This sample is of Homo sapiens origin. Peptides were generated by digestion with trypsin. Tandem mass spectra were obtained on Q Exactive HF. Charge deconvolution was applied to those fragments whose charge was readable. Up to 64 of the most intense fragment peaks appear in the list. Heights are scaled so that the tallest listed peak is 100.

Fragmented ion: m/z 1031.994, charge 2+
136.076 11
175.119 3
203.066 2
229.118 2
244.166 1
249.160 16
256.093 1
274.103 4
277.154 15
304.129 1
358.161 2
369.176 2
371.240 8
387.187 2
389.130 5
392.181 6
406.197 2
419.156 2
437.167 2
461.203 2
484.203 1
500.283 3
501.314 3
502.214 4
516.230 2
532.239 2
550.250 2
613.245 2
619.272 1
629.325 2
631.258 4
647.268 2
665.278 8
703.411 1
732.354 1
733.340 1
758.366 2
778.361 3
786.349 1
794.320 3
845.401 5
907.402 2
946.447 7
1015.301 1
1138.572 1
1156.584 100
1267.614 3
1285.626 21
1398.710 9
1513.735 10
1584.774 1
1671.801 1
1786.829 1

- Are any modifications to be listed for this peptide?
  Yes. The peptide carries the following: deamidation on Q13.

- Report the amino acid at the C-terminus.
  R, arginine.

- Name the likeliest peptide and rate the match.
    YIDSADLEPITSQ(+0.98)EEPVR (confidence 99%)

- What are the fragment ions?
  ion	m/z
imm. Y	136.076
y1	175.119
int. DS	203.066
int. ID	229.118
a2	249.160
int. DSA-H2O	256.093
int. DSA	274.103
b2	277.154
int. DLE	358.161
y3	371.240
int. IDSA	387.187
int. DSAD	389.130
b3	392.181
b4-H2O	461.203
y4	500.283
b5-H2O	532.239
b5	550.250
y5	629.325
b6-H2O	647.268
b6	665.278
y6	758.366
b7	778.361
y7	845.401
b8	907.402
y8	946.447
y10-H2O	1138.572
y10	1156.584
y11-H2O	1267.614
y11	1285.626
y12	1398.710
y13	1513.735
y14	1584.774
y15	1671.801
y16	1786.829

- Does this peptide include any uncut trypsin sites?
  Zero missed sites.

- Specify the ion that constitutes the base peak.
  m/z 1156.584, ion y10, the last 10 residues (PITSQEEPVR), charge 1+.

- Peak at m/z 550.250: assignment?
  The ion observed at m/z 550.250 is b5. It represents the first 5 residues (YIDSA), charge 1+.